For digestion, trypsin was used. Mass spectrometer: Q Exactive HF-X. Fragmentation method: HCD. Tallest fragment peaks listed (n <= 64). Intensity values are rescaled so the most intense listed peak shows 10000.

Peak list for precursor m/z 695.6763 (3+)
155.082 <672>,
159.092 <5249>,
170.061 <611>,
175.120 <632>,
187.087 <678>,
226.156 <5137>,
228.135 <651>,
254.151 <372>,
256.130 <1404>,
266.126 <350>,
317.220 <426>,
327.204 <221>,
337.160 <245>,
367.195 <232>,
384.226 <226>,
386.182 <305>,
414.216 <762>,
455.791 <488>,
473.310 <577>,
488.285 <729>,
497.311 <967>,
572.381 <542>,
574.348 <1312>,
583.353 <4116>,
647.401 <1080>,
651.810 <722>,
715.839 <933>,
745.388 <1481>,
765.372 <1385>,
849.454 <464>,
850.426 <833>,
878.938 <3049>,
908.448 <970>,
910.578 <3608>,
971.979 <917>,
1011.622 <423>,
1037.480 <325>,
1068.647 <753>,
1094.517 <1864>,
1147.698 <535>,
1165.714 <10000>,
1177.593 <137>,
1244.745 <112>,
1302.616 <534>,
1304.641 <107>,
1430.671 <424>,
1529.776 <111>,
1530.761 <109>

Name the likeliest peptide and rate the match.
AAWGK[Acetyl]VGGHAAEYGAEALER
P(correct): 90%

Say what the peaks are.
m/z 159.092: W immonium
m/z 175.120: y1
m/z 266.126: GHA internal
m/z 327.204: GK[Acetyl]V internal
m/z 337.160: GHAA internal
m/z 384.226: GK[Acetyl]VG internal
m/z 386.182: b4
m/z 414.216: WGK[Acetyl] internal
m/z 488.285: y4
m/z 715.839: y14(2+)
m/z 745.388: y7
m/z 765.372: y15(2+)
m/z 850.426: y16(2+)
m/z 878.938: y17(2+)
m/z 908.448: y8
m/z 971.979: y18(2+)
m/z 1430.671: y14

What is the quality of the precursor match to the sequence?
That is an error of -0.2 ppm, since the calculated m/z is 695.6765.

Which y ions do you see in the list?
y1, y4, y7, y8, y14, y15, y16, y17 and y18.

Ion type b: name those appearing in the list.
b4.

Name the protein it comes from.
Hemoglobin subunit alpha (HBA, P01966, Bos taurus), residues 13 to 32.